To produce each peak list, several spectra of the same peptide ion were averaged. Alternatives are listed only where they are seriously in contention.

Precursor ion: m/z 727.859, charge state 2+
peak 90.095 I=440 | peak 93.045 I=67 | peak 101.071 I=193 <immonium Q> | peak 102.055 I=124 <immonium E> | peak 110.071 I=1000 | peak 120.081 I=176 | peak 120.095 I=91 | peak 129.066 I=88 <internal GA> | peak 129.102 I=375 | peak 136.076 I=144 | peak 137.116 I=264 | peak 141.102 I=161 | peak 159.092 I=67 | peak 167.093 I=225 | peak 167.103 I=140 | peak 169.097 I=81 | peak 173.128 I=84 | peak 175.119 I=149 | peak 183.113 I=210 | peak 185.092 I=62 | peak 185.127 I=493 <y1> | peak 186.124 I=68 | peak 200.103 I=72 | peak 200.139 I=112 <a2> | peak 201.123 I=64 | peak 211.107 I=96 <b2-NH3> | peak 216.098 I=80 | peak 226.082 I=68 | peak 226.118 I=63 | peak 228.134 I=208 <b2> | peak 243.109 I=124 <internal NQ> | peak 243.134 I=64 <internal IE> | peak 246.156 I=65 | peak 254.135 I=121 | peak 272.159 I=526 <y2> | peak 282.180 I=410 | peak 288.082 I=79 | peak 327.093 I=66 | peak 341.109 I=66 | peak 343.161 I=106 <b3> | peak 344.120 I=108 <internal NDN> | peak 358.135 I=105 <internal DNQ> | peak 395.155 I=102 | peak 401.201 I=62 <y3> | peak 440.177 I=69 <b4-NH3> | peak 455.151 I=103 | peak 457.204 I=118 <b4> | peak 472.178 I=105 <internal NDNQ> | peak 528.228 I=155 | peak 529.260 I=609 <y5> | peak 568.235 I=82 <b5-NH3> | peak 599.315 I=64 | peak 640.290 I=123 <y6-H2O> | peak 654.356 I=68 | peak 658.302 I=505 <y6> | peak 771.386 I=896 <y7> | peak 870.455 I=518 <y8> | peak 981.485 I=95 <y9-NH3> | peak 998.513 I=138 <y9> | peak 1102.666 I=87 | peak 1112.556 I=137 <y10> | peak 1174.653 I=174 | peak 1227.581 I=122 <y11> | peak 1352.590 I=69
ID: INDNQVIEGAESR(+10.01) (prob. 99%)
Monoisotopic mass: 1453.7037 Da
Explained intensity: 51%
Organism: Escherichia coli
Stretches of unproven order: I1-N2, G9-A10

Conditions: organism=Escherichia coli. MS/MS fragmentation: HCD.